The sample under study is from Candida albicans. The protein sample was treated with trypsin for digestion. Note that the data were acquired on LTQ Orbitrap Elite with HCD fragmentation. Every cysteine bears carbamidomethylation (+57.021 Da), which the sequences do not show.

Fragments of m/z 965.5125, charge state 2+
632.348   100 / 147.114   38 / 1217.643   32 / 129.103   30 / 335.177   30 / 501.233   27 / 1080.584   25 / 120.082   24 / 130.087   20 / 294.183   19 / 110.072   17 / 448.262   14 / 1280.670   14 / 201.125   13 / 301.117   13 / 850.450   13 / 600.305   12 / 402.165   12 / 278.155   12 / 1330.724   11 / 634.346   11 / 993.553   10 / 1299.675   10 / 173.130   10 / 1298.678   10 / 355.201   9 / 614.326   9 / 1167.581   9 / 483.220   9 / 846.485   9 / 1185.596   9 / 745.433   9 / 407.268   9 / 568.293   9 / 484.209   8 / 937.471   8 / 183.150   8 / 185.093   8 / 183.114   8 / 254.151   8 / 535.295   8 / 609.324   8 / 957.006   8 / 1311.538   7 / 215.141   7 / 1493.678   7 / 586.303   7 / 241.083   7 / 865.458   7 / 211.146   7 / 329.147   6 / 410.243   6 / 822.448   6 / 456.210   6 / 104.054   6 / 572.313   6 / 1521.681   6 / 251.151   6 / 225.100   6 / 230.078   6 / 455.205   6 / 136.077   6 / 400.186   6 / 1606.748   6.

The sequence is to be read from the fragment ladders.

Precursor at m/z 965.5125 and 2+, hence neutral mass 1929.010 Da.

y series, reading in from the C-terminus, initial value water plus a proton (19.018):
y1 147.114: +128.096 = K
y2 278.155: +131.041 = M
y3 335.177: +57.022 = G
y4 448.262: +113.085 = L/I
y5 535.295: +87.033 = S
y6 632.348: +97.053 = P
y7 745.433: +113.085 = L/I
y8 846.485: +101.052 = T
y9 993.553: +147.068 = F
y10 1080.584: +87.031 = S
y11 1217.643: +137.059 = H
y12 1330.724: +113.081 = L/I
The gap from the last y ion to the whole peptide (MH+) is 599.29, which corresponds to a gap, left open

Beginning at a proton (1.007), read the b ions from the N-terminus:
b2 201.125: +200.118 = a mass that would fit L/I + S, or T + V
b? 501.233: +300.108 = a mass that would fit H + Y, or N + W
b? 600.305: +99.072 = V
b? 850.450: +250.145 = a mass that would fit H + L/I
b? 937.471: +87.021 = S
b? 1185.596: +248.125 = a mass that would fit F + T
b? 1298.678: +113.082 = L/I

The steps fix [200.118][300.108]VLHSFTLPSLGMK, where a mass stands for residues that they leave open. I and L are not distinguished.

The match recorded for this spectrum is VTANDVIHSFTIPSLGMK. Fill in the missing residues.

The gap of 200.118 is VT, calculated 200.116.
The gap of 300.108 is AND, calculated 300.107.
The whole peptide comes to 1929.003 Da, against 1929.010 measured.

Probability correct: 99%
What each peak is: immonium M at 104.054, immonium H at 110.072, immonium F at 120.082, y1-H2O at 129.103, y1-NH3 at 130.087, y1 at 147.114, a2 at 173.130, b2-H2O at 183.114, int(IP-CO) at 183.150, int(PS) at 185.093, b2 at 201.125, int(IP) at 211.146, int(TI) at 215.141, int(HS) at 225.100, int(ND) at 230.078, int(IH) at 251.151, b3-H2O at 254.151, y2 at 278.155, int(AND) at 301.117, int(NDV) at 329.147, y3 at 335.177, int(PSLG) at 355.201, int(ANDV) at 400.186, int(TAND) at 402.165, y4 at 448.262, b5-H2O at 483.220, b5-NH3 at 484.209, b5 at 501.233, y5 at 535.295, b6 at 600.305, y11²⁺ at 609.324, y6 at 632.348, y7 at 745.433, a8 at 822.448, y8 at 846.485, b8 at 850.450, y16²⁺ at 865.458, b9 at 937.471, precursor-NH3²⁺ at 957.006, y9 at 993.553, y10 at 1080.584, b11-H2O at 1167.581, b11 at 1185.596, y11 at 1217.643, b12-H2O at 1280.670, b12 at 1298.678, b12+i at 1299.675, y12 at 1330.724